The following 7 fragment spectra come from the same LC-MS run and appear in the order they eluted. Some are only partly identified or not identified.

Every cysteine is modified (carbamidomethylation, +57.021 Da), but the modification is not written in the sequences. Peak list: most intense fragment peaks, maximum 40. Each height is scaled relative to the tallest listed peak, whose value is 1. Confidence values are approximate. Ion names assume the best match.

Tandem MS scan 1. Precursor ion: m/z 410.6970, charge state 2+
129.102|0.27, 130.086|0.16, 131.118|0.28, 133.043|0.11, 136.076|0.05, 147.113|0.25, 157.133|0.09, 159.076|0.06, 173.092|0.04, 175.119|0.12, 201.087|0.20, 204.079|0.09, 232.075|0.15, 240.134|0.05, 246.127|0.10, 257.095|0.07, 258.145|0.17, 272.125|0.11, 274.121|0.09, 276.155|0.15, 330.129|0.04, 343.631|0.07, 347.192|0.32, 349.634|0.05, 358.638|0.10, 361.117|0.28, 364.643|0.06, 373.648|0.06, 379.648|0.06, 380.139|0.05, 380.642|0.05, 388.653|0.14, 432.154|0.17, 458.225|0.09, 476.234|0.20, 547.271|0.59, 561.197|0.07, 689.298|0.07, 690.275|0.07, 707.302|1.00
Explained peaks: 147.113 y1, 276.155 y2, 347.192 y3, 476.234 y4, 547.271 y5, 707.302 y6, 274.121 b2, 129.102 y1-H2O, 130.086 y1-NH3, 258.145 y2-H2O, 458.225 y4-H2O, 689.298 y6-H2O, 690.275 y6-NH3, 246.127 a2, 173.092 internal AE-CO, 201.087 internal AE, 204.079 internal CA-CO, 232.075 internal CA, 272.125 internal AEA, 330.129 internal EAE, 361.117 internal CAE, 432.154 internal CAEA, 133.043 imm(C(cam))
Top hit: ICAEAEK (99%)
Chemical formula: C33H57N9O13S | Calculated mass: 819.3797 Da | Precursor neutral mass: 819.379 Da

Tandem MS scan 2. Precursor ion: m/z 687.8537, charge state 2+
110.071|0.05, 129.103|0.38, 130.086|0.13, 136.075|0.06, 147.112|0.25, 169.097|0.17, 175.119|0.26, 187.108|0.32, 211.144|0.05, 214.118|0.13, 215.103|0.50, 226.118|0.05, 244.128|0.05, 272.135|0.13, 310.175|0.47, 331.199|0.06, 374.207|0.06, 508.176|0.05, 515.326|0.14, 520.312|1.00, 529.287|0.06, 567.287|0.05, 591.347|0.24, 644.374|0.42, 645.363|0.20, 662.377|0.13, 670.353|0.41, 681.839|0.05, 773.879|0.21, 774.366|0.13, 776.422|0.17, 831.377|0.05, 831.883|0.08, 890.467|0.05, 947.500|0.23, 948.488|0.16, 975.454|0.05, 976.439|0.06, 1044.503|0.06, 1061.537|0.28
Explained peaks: 147.112 y1, 310.175 y2, 520.312 y4, 591.347 y5, 662.377 y6, 776.422 y7, 890.467 y8, 947.500 y9, 1061.537 y10, 215.103 b2, 129.103 y1-H2O, 130.086 y1-NH3, 645.363 y6-NH3, 1044.503 y10-NH3, 187.108 a2, 169.097 internal AP, 211.144 internal PI, 214.118 internal VN, 374.207 internal PIY, 136.075 imm(Y)
Top hit: VDVNGNNAAPIYK (50%); else VDVNGNNAAPLYK (50%)
Leucine and isoleucine cannot be told apart here.
Precursor neutral mass: 1373.693 Da

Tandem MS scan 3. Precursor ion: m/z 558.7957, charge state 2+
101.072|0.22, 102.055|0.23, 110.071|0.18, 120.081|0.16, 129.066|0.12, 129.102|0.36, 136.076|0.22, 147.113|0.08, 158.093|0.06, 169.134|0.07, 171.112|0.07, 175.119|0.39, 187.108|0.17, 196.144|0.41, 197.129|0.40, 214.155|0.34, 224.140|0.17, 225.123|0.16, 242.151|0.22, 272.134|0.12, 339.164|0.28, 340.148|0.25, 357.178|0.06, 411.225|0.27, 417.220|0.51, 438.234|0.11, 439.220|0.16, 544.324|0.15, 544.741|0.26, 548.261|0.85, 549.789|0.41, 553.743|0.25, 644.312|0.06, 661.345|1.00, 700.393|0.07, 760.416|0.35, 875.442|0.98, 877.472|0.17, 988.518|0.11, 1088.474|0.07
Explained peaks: 175.119 y1, 417.220 y4, 548.261 y5, 661.345 y6, 760.416 y7, 875.442 y8, 988.518 y9, 242.151 b2, 357.178 b3, 158.093 y1-NH3, 272.134 y2-NH3, 644.312 y6-NH3, 224.140 b2-H2O, 225.123 b2-NH3, 339.164 b3-H2O, 340.148 b3-NH3, 438.234 b4-H2O, 439.220 b4-NH3, 101.072 a1, 214.155 a2, 549.789 p-H2O++, 129.066 internal GA
Top hit: QLDVLMGANR (99%)
Chemical formula: C46H81N15O15S | Calculated mass: 1115.5757 Da | Precursor neutral mass: 1115.577 Da

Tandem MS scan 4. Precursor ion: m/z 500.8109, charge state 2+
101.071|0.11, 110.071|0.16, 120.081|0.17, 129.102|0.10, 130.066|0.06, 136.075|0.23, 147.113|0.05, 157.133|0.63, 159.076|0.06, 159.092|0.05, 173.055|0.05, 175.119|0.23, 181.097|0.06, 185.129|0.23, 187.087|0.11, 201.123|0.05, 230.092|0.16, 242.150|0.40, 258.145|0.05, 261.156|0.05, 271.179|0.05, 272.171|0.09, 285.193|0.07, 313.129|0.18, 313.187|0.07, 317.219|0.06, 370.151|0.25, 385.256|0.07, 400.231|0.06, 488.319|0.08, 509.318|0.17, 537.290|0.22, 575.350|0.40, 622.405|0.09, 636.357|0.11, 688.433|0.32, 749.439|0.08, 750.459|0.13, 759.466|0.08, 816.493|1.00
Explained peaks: 175.119 y1, 488.319 y4, 575.350 y5, 688.433 y6, 759.466 y7, 816.493 y8, 185.129 b2, 242.150 b3, 313.187 b4, 271.179 y2-NH3, 157.133 a2, 285.193 a4, 201.123 internal IS
Top hit: ALGAISSLIR (95%); else ALGALSSLIR (5%)
Leucine and isoleucine cannot be told apart here.
Chemical formula: C44H81N13O13 | Calculated mass: 999.6077 Da | Precursor neutral mass: 999.607 Da

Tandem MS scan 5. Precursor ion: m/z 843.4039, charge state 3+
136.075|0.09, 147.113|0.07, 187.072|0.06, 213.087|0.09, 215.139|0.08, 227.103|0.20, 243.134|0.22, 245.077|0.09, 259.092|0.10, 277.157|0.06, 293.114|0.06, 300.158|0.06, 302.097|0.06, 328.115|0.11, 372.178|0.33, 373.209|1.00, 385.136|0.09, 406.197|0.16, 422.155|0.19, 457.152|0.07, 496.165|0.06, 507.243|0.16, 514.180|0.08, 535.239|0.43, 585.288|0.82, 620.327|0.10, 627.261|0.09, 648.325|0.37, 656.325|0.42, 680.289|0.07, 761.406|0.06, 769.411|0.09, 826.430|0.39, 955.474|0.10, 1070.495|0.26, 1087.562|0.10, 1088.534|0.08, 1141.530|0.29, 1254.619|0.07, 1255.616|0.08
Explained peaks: 147.113 y1, 373.209 y3, 585.288 y5, 656.325 y6, 769.411 y7, 826.430 y8, 955.474 y9, 1070.495 y10, 1141.530 y11, 1254.619 y12, 243.134 b2, 372.178 b3, 535.239 b4, 648.325 b5, 761.406 b6, 215.139 a2, 507.243 a4, 620.327 a5, 187.072 internal AD, 213.087 internal PD, 227.103 internal PE, 245.077 internal DE, 259.092 internal EE, 277.157 internal YI, 293.114 internal EY, 300.158 internal LAD, 302.097 internal DEG, 328.115 internal PDD, 385.136 internal GPDD, 406.197 internal EYI, 422.155 internal EEY, 136.075 imm(Y), 1255.616 y12 isotope
Top hit: IEEYIIGPDDELADEGLAPDPEK (99%)
Chemical formula: C111H170N24O43 | Calculated mass: 2527.1854 Da | Precursor neutral mass: 2527.190 Da

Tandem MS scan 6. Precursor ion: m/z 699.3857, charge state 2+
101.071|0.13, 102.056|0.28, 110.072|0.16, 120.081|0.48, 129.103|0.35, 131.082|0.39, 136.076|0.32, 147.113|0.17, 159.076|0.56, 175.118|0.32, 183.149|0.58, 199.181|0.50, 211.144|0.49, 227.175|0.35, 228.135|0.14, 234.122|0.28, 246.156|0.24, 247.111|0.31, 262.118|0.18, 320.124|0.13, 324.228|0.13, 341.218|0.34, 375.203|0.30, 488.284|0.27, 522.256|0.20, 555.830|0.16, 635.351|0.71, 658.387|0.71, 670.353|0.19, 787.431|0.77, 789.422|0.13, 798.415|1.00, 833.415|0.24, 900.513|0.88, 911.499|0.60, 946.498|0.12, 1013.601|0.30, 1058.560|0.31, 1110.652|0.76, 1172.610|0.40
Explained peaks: 175.118 y1, 246.156 y2, 375.203 y3, 488.284 y4, 658.387 y6, 787.431 y7, 900.513 y8, 1013.601 y9, 1110.652 y10, 555.830 y10++, 159.076 b2, 131.082 a2, 324.228 internal PLL, 102.056 imm(E)
Top hit: SAEPLLEGLLEAR (99%)
Chemical formula: C61H104N16O21 | Calculated mass: 1396.7562 Da | Precursor neutral mass: 1396.757 Da
Likely interfering peptide: LLNFIYPSLYR, 2+, precursor 699.89. Ions: 227.175 b2, 341.218 b3, 635.351 y5, 798.415 y6, 911.499 y7, 1058.560 y8, 1172.610 y9

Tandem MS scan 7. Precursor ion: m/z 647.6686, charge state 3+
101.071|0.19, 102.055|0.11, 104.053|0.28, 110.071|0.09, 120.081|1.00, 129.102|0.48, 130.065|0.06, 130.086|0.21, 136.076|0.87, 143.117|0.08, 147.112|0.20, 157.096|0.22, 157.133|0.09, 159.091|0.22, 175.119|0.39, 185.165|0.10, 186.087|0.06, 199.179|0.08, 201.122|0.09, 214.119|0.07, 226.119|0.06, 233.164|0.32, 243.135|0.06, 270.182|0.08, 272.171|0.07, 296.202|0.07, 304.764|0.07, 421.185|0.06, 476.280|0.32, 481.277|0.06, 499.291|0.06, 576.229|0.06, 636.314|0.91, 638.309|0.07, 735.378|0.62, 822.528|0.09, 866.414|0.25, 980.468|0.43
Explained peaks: 175.119 y1, 476.280 y4, 636.314 y5, 735.378 y6, 866.414 y7, 980.468 y8, 499.291 b5, 481.277 b5-H2O, 143.117 a2, 186.087 internal GQ, 201.122 internal TV, 214.119 internal VN, 101.071 imm(Q), 104.053 imm(M), 136.076 imm(Y)
Top hit: IGQTVLSYVNMVCSTLR (90%)
Chemical formula: C83H141N23O26S2 | Calculated mass: 1939.9860 Da | Precursor neutral mass: 1939.984 Da

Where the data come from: The digesting enzyme was trypsin. The peptides were measured on Q Exactive.